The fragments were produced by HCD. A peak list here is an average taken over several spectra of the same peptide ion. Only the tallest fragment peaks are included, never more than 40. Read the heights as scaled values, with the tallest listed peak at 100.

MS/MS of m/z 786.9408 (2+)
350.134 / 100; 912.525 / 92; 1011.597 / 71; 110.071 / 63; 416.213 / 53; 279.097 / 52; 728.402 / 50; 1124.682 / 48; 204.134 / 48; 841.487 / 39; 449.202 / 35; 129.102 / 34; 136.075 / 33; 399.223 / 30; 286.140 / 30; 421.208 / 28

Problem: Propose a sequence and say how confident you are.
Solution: YDAVLVAIGRVPN(deam)GK
Estimated probability: 99%
Not ruled out: n/a

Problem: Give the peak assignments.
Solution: y2 at 204.134, y4 at 416.213, y7 at 728.402, y8 at 841.487, y9 at 912.525, y10 at 1011.597, y11 at 1124.682, b2 at 279.097, b3 at 350.134, b4 at 449.202, y1-H2O at 129.102, a4 at 421.208, internal-DAV at 286.140, internal-DAVL at 399.223, imm(Y) at 136.075